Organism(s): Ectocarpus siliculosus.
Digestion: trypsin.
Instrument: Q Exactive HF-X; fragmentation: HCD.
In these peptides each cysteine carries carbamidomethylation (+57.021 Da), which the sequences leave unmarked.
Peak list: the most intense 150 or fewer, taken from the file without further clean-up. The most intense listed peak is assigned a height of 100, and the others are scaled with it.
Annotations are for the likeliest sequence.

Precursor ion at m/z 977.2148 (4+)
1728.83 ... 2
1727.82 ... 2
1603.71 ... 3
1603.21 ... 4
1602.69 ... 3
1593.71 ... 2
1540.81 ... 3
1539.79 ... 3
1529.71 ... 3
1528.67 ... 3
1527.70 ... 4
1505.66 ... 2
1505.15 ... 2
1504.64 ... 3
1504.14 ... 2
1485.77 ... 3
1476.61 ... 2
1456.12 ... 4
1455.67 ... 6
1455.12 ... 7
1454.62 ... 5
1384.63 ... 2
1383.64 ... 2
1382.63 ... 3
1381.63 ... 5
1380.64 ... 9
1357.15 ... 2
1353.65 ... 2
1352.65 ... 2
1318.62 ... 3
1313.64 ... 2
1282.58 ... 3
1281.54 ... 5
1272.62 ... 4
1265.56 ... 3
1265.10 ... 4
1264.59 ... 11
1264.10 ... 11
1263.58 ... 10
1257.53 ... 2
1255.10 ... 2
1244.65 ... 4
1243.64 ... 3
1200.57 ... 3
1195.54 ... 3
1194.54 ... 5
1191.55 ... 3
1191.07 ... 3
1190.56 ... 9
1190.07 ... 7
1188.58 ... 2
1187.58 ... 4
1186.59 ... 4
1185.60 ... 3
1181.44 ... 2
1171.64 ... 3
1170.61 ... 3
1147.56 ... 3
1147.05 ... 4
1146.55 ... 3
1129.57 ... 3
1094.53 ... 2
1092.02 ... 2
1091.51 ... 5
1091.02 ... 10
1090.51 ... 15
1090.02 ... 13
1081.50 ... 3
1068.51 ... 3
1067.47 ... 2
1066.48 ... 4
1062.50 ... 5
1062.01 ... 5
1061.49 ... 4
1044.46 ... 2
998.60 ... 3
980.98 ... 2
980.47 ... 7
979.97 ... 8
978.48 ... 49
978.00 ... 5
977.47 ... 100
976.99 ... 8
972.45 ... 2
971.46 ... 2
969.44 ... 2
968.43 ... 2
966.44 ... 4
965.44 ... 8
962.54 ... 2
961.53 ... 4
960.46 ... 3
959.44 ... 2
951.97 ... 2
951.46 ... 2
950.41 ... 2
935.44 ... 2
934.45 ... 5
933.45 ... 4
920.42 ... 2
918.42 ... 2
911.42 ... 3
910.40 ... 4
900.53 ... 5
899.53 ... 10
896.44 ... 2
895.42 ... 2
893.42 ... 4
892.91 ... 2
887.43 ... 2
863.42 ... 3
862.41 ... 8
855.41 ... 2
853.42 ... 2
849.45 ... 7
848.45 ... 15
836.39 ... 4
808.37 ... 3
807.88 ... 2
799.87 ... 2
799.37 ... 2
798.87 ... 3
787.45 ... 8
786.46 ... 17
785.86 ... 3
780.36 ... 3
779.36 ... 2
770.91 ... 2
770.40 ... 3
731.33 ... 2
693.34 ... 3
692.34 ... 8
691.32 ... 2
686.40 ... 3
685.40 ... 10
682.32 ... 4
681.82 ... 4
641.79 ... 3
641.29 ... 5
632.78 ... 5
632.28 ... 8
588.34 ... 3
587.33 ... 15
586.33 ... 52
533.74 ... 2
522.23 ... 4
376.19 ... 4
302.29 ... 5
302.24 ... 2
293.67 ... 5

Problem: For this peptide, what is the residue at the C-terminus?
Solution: Arginine (R)

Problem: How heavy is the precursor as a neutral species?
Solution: M = (m/z − 1.00728) × 4 = 3904.830 Da.

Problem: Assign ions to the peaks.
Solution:
293.67 y6²⁺
376.19 y4
522.23 b4
533.74 b10²⁺
586.33 y6
587.33 y6+i
588.34 y6+2i
632.28 b12-H2O²⁺
632.78 b12-H2O²⁺+i
641.29 b12²⁺
641.79 b12²⁺+i
681.82 b13-H2O²⁺
682.32 b13-H2O²⁺+i
685.40 y7
686.40 y7+i
692.34 b6
693.34 b6+i
779.36 b7
786.46 y8
798.87 b15-H2O²⁺
799.37 b15-H2O²⁺+i
799.87 b15-H2O²⁺+2i
807.88 b15²⁺
836.39 b8
855.41 b16-H2O²⁺
892.91 b17²⁺
893.42 b17²⁺+i
899.53 y9
951.46 y18²⁺
951.97 y18²⁺+i
965.44 b9
966.44 b9+i
971.46 y19-NH3²⁺
979.97 y19²⁺
998.60 y10
1061.49 y20²⁺
1066.48 b10
1081.50 y21-NH3²⁺
1090.02 y21²⁺
1090.51 y21²⁺+i
1091.02 y21²⁺+2i
1146.55 y22²⁺
1147.05 y22²⁺+i
1147.56 y22²⁺+2i
1190.07 y23²⁺
1190.56 y23²⁺+i
1191.07 y23²⁺+2i
1194.54 b11
1255.10 y24-NH3²⁺
1263.58 y24²⁺
1352.65 a13
1353.65 a13+i
1380.64 b13
1381.63 b13+i
1382.63 b13+2i
1454.62 b27²⁺
1455.12 b27²⁺+i
1504.14 b28²⁺
1504.64 b28²⁺+i
1505.15 b28²⁺+2i
1505.66 b28²⁺+3i
1527.70 b14
1602.69 b30-NH3²⁺
1727.82 b16
1728.83 b16+i

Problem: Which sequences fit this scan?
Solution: RSYDGISGETQSVFSLGYGEDDDKEGDVLTVPLGSGR
Confidence: 99%

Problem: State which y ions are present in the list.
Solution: y4, y6, y7, y8, y9, y10, y18, y19, y20, y21, y22, y23 and y24.

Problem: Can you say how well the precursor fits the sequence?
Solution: Referenced to the computed m/z of 977.2133, the error is +1.6 ppm.

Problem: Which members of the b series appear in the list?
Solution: b4, b6, b7, b8, b9, b10, b11, b12, b13, b14, b15, b16, b17, b27 and b28.